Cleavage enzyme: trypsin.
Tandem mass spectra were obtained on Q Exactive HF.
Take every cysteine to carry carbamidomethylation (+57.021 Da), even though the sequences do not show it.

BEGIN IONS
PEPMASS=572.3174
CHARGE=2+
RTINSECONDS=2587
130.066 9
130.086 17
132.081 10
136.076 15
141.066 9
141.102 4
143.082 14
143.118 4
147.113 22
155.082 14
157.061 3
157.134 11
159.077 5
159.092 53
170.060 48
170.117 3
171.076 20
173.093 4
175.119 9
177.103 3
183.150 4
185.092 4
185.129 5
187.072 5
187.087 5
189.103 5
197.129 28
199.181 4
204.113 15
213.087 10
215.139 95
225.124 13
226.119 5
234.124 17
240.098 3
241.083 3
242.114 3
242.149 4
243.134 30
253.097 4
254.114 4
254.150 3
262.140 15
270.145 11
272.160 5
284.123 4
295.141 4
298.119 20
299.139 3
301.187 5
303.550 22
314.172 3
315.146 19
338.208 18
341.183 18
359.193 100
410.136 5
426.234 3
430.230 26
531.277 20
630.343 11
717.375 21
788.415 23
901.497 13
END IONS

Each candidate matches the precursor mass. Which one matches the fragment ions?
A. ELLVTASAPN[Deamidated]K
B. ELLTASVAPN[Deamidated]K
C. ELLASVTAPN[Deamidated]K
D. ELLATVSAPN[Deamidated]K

Answer: C (ELLASVTAPN[Deamidated]K). Matched b and y fragment ions: 7 for A, 7 for B, 10 for C and 8 for D.

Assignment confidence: 99%
Assignments: y1-NH3 = 130.086 | int(AS-H2O) = 141.066 | y1 = 147.113 | int(TA-H2O) = 155.082 | int(LA-CO) = 157.134 | int(AS) = 159.077 | int(TA) = 173.093 | int(PN[Deamidated]-CO) = 185.092 | int(LA) = 185.129 | int(PN[Deamidated]) = 213.087 | a2 = 215.139 | b2-H2O = 225.124 | b2 = 243.134 | int(LAS-H2O) = 254.150 | y2 = 262.140 | int(TAP) = 270.145 | int(LAS) = 272.160 | int(APN[Deamidated]) = 284.123 | b3-H2O = 338.208 | y3-H2O = 341.183 | y3 = 359.193 | y4 = 430.230 | y5 = 531.277 | y6 = 630.343 | y7 = 717.375 | y8 = 788.415 | y9 = 901.497